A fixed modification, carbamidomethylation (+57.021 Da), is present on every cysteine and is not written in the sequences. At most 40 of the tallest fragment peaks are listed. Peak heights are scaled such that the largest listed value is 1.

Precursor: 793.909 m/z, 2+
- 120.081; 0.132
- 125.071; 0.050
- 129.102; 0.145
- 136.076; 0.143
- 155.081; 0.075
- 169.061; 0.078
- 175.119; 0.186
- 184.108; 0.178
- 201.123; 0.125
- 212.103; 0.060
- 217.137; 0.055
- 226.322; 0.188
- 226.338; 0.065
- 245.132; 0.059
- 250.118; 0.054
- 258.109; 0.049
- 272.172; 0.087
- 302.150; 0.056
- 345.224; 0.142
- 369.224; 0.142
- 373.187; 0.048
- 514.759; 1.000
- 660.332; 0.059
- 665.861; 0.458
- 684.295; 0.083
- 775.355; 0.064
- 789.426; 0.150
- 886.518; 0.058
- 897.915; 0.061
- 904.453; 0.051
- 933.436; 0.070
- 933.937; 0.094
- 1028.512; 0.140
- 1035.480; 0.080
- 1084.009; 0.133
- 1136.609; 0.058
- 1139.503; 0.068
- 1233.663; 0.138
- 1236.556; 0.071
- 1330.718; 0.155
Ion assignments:
y1 +R: 175.119
y7: 789.426
y8 +D: 904.453
b2 +LM: 245.132
a2: 217.137
F immonium: 120.081
Y immonium: 136.076
Top candidate: LMYFKDPLDAFAR
Confidence: 90%
Chemical formula: C75H111N17O19S; Theoretical neutral mass: 1585.7963 Da; Intensity explained: 15%; Backbone bonds with an ion: 4 of 12; Measured neutral mass: 1585.803 Da
Likely also present: NPPGFAFVEFEDPRDAEDAVR, 3+, precursor 793.37. Ions: b2 212.103, y3 345.224, y6 660.332, y7 775.355, y9 1028.512

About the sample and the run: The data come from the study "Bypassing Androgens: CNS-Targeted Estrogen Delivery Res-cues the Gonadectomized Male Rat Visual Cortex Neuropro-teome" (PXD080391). The sample was obtained from Rattus norvegicus. The sample: strain: Brown Norway; material: visual cortex. The peptides come from proteins digested with trypsin. Data were collected on Orbitrap Exploris 480.